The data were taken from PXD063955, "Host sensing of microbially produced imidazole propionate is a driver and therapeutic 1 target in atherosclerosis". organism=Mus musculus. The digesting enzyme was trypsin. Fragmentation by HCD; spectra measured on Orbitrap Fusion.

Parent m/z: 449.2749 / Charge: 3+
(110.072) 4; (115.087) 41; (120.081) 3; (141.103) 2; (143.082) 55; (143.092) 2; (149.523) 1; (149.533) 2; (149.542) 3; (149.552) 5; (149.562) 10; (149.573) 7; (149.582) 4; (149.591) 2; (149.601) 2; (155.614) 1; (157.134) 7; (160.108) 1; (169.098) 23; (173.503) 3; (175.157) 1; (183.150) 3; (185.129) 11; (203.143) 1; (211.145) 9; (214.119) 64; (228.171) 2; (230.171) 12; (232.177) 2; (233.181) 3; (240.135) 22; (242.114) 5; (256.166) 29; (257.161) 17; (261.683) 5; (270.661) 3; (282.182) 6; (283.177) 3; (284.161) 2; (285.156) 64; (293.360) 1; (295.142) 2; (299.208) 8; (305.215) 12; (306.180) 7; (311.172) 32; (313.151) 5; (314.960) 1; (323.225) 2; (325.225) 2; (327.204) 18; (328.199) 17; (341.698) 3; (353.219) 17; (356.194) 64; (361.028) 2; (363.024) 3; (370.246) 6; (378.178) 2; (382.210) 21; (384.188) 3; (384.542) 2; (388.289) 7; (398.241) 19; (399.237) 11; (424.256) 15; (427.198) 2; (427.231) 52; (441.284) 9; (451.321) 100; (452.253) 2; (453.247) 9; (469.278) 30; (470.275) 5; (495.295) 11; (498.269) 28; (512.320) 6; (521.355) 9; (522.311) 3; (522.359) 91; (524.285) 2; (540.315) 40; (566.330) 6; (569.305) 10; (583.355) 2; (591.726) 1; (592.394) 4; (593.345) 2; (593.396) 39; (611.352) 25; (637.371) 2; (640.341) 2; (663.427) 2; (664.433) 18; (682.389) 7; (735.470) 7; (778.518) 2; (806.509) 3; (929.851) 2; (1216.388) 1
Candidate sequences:
1) AAIAAAAAAAAAK[+304.2071] (prob. 99%)
Modified residues: a TMTpro tag on K13 | Formula: C53[13C]7H105N15[15N]2O17 | Monoisotopic mass: 1344.8050 Da | Precursor error: -1.6 ppm | Share of listed intensity explained: 57% | Backbone bonds with an ion: 11 of 12 | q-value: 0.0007 | Neutral mass: 1344.803 Da | Order not fixed by the main ion series: none
Peak annotations: 451.321: y1, 522.359: y2, 214.119: internal AAA, 285.156: internal AAAA, 143.082: b2, 115.087: a2, 540.315: b7, 593.396: y3, 469.278: b6, 256.166: b3, 611.352: b8, 398.241: b5, 664.433: y4, 327.204: b4, 305.215: whole tag, 185.129: internal AI, 441.284: a6, 299.208: a4, 735.470: y5, 682.389: b9, 157.134: internal AI-CO, 512.320: a7, 370.246: a5, 261.683: y2(2+), 806.509: y6, 593.345: b8-H2O, 583.355: a8, 228.171: a3